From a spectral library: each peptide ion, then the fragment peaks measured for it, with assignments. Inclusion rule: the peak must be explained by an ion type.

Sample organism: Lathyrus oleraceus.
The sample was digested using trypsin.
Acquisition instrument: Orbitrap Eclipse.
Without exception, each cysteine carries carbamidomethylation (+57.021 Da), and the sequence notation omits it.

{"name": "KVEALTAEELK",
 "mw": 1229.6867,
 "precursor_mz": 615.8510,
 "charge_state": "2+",
 "peak_list": [[129.1018,96,"y1-H2O"],[130.0860,9,"y1-NH3"],[147.1128,18,"y1"],[210.1602,5,"b2-H2O"],[211.1442,5,"b2-NH3"],[228.1710,13,"b2"],[260.1973,24,"y2"],[339.2035,5,"b3-H2O"],[357.2139,7,"b3"],[371.2298,7,"y3-H2O"],[389.2403,8,"y3"],[428.2512,5,"b4"],[431.1785,5,"int. TAEE"],[486.2566,4,"b9++"],[513.3405,5,"a5"],[518.2838,9,"y4"],[541.3354,8,"b5"],[589.3207,14,"y5"],[606.8423,7,"parent-H2O++"],[607.3391,24,"parent-NH3++"],[642.3843,5,"b6"],[690.3679,31,"y6"],[713.4206,7,"b7"],[803.4515,24,"y7"],[842.4621,11,"b8"],[874.4884,36,"y8"],[953.4915,4,"b9-H2O"],[971.5049,23,"b9"],[985.5195,11,"y9-H2O"],[1003.5305,100,"y9"],[1084.5853,7,"b10"],[1102.5986,41,"y10"]]}
Assignment confidence: 99%

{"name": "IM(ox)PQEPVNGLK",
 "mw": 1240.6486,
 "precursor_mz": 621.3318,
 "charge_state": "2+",
 "peak_list": [[86.0963,6,"imm L/I"],[129.1020,1,"y1-H2O"],[147.1129,2,"y1"],[197.1286,3,"b2-CH4SO"],[198.1239,2,"int. PQ-CO"],[226.1190,8,"int. PQ"],[261.1271,15,"b2"],[317.2190,2,"y3"],[355.1622,10,"int. PQE"],[431.2626,5,"y4"],[433.7411,2,"y8-H2O++"],[481.2783,2,"int. PVNGL"],[482.7602,6,"y9-NH3++"],[491.2734,41,"y9++"],[532.7921,4,"y10-CH4SO++"],[551.2840,3,"b5-CH4SO"],[555.7867,1,"y10-H2O++"],[564.7913,5,"y10++"],[589.3336,5,"parent-CH4SO++"],[610.3531,3,"y6-NH3"],[627.3838,31,"y6"],[665.3264,3,"int. PQEPVN"],[738.4146,5,"y7-H2O"],[756.4265,14,"y7"],[867.4579,4,"y8-NH3"],[884.4838,6,"y8"],[963.5256,3,"y9-H2O"],[964.5093,6,"y9-NH3"],[981.5364,100,"y9"]]}
Assignment confidence: 99%

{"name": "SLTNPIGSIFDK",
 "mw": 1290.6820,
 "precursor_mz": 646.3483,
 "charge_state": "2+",
 "peak_list": [[120.0807,2,"imm F"],[129.1019,2,"y1-H2O"],[147.1128,3,"y1"],[173.1285,49,"a2"],[183.1493,6,"int. PI-CO"],[188.1031,2,"int. TN-CO"],[198.0873,4,"int. TN-H2O"],[201.1234,19,"b2"],[211.1443,2,"int. PI"],[216.0980,11,"int. TN"],[262.1401,6,"y2"],[284.1610,9,"b3-H2O"],[302.1716,9,"b3"],[355.1985,3,"int. PIGS"],[398.2043,7,"b4-H2O"],[409.2091,11,"y3"],[416.2146,2,"b4"],[438.7460,27,"y8++"],[468.2826,3,"int. PIGSI"],[495.7676,3,"y9++"],[522.2924,4,"y4"],[609.3254,7,"y5"],[615.3492,3,"int. PIGSIF"],[637.3448,4,"parent-H2O++"],[666.3472,34,"y6"],[779.4305,11,"y7"],[858.4730,5,"y8-H2O"],[876.4832,100,"y8"],[990.5254,19,"y9"],[1091.5735,19,"y10"]]}
Assignment confidence: 99%

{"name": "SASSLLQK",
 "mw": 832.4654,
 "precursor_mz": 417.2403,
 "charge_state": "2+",
 "peak_list": [[84.0442,5,"imm Q-NH3"],[84.0806,10,"imm K-NH3"],[86.0963,20,"imm L/I"],[129.1020,13,"y1-H2O"],[130.0860,7,"y1-NH3"],[131.0812,100,"a2"],[147.1128,10,"y1"],[159.0763,22,"b2"],[173.1286,6,"int. SL-CO"],[201.1237,4,"int. SL"],[242.1503,7,"int. LQ"],[257.1609,10,"y2-H2O"],[258.1452,17,"y2-NH3"],[270.1450,21,"int. SSL-H2O"],[275.1718,14,"y2"],[288.1559,7,"int. SSL"],[388.2558,15,"y3"],[401.2399,8,"int. SSLL"],[501.3390,8,"y4"],[588.3716,12,"y5"],[675.4027,42,"y6"],[746.4390,4,"y7"]]}
Assignment confidence: 99%

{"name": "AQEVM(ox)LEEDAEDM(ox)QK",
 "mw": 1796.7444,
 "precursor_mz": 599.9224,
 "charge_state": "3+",
 "peak_list": [[200.1028,44,"b2"],[329.1463,57,"b3"],[422.2079,40,"y3"],[428.2149,55,"b4"],[537.2355,91,"y4"],[575.2513,87,"b5"],[666.2781,86,"y5"],[688.3349,48,"b6"],[737.3168,79,"y6"],[788.3468,49,"y7-CH4SO"],[852.3427,100,"y7"],[917.3875,51,"y8-CH4SO"],[963.3752,40,"y8-H2O"],[981.3855,91,"y8"]]}
Assignment confidence: 99%

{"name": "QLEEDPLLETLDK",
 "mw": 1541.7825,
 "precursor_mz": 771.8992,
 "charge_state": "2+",
 "peak_list": [[102.0546,6,"imm E"],[129.1022,7,"y1-H2O"],[147.1132,8,"y1"],[211.1433,6,"int. PL"],[214.1552,30,"a2"],[224.1393,15,"b2-H2O"],[225.1237,10,"b2-NH3"],[241.0805,10,"int. EE-H2O"],[242.1497,10,"b2"],[259.0938,6,"int. EE"],[262.1402,10,"y2"],[326.1713,7,"int. DPL"],[354.1663,14,"b3-NH3"],[375.2249,9,"y3"],[464.7730,10,"y8++"],[476.2704,14,"y4"],[482.2302,7,"b4-H2O"],[487.2048,6,"int. LEED"],[597.2552,25,"b5-H2O"],[605.3151,20,"y5"],[718.3991,25,"y6"],[762.8942,78,"parent-H2O++"],[763.3832,6,"parent-NH3++"],[831.4888,8,"y7"],[928.5380,100,"y8"],[1043.5686,29,"y9"],[1172.6064,24,"y10"],[1283.6449,7,"y11-H2O"],[1301.6531,32,"y11"]]}
Assignment confidence: 99%